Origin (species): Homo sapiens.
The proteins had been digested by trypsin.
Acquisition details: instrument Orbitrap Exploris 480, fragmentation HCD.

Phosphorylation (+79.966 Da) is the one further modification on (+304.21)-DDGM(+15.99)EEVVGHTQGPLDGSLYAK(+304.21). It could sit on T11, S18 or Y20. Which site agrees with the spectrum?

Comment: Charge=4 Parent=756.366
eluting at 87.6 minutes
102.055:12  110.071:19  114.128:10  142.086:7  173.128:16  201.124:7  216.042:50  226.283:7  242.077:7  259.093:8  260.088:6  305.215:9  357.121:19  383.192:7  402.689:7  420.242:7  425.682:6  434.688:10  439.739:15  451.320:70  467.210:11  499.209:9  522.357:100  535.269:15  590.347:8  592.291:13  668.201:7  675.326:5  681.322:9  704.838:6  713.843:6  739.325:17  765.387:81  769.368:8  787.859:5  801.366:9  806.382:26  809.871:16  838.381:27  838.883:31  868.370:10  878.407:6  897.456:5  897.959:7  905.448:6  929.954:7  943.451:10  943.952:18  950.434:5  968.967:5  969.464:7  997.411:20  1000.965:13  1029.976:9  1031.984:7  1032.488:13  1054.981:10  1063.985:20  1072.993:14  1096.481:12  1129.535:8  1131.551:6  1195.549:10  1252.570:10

Checked against y4++ at 439.739, y3+ at 765.387 and b18++ at 1072.993: Y20 fits, no fit for S18. The fragment evidence, y3+ at 765.387, b12++ at 809.871 and b13++ at 838.381, agrees with Y20 but not with T11. The modification is assigned to Y20: (+304.21)-DDGM(+15.99)EEVVGHTQGPLDGSLY(+79.97)AK(+304.21).

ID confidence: 0.99
Annotated peaks:
102.06  E immonium
110.07  H immonium
173.13  int(SL-CO)
201.12  int(SL)
216.04  Y(ph) immonium
242.08  int(DGS-H2O)
259.09  int(EE)
260.09  int(DGS)
305.22  whole tag
357.12  int(LY(+79.97))
383.19  int(GPLD)
420.24  b1+
439.74  y4++
451.32  y1+
522.36  y2+
535.27  b2+
592.29  b3+
675.33  b4-CH4SO+
739.33  b4+
765.39  y3+
809.87  b12++
838.38  b13++
838.88  b13++ M+1
868.37  b5+
905.45  y14-H2O++
943.45  b15++
943.95  b15++ M+1
997.41  b6+
1000.97  b16++
1032.49  b7-CH4SO+
1063.99  b18-H2O++
1072.99  b18++
1096.48  b7+
1129.54  b19++
1131.55  b8-CH4SO+
1195.55  b8+
1252.57  b9+